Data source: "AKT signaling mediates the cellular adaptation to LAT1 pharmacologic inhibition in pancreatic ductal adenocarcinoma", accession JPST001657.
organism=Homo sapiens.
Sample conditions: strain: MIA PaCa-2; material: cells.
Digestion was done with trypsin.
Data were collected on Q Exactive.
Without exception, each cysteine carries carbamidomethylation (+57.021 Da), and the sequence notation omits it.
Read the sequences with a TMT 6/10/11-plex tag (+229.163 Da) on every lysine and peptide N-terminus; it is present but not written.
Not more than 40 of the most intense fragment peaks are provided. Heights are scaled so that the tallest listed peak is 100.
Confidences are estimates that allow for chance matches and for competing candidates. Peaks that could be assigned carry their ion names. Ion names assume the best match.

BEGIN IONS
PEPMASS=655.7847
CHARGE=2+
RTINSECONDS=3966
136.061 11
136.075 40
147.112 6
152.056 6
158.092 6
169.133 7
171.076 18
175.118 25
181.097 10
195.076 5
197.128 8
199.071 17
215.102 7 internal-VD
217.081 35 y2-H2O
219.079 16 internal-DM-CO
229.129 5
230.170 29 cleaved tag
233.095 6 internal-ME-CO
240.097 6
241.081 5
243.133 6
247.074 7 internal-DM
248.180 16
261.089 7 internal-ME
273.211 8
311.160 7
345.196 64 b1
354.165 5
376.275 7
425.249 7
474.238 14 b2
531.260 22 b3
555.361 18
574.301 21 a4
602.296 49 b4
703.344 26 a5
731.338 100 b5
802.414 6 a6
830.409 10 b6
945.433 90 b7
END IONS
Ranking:
1. N[Deamidated]EGAEVDMES	99%
Monoisotopic mass: 1309.5547 Da
Error: +0.1 ppm
Explained intensity: 67%
Cleavages seen: 7 of 9
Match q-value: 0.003
Protein match: Uncharacterized protein C9orf40 (C9orf40, Q8IXQ3)